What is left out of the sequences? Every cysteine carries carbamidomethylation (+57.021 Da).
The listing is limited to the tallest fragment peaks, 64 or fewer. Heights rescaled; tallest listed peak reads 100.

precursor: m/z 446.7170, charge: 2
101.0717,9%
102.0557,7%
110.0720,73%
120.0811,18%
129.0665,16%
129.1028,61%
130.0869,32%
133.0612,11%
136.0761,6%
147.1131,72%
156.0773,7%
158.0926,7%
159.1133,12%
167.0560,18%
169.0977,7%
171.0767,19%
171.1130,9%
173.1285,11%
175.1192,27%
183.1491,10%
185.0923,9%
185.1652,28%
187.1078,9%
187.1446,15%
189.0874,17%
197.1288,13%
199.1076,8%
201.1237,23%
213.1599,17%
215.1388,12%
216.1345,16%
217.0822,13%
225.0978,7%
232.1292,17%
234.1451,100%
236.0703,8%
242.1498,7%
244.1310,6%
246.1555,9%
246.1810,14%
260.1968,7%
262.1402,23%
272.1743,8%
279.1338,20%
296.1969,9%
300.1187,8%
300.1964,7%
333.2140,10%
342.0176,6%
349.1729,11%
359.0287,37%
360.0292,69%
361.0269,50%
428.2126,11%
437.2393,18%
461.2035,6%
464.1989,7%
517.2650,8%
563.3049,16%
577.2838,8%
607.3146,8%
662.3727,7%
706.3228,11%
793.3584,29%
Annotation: 147.1131 (y1), 129.1028 (y1-H2O), 130.0869 (y1-NH3), 793.3584 (y7), 262.1402 (y2), 159.1133 (a2), 706.3228 (y6), 349.1729 (y3), 187.1078 (b2), 577.2838 (y5), 169.0977 (b2-H2O), 464.1989 (y4), 102.0557 (Imm-E), 244.1310 (y2-H2O)
Candidate: VSELDSDK
Conf.: very high
Precursor mass error: +1.0 ppm
Bonds covered: 7 of 7
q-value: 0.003
Protein match: Filamin-C (FLNC, Q14315)
Position in protein: 2456-2463
Taxon: Homo sapiens
Measured neutral mass: 891.419 Da
Peptide ends: one end was not made by the enzyme
Residues the ladder does not order: none

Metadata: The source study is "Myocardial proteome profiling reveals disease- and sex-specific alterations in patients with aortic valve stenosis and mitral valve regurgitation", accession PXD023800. This one is from Homo sapiens. Conditions of this sample: run type: pooled QC; method: Q Exactive HF-X, label-free data-dependent acquisition, unfractionated. Cleavage enzyme: trypsin. These are HCD spectra.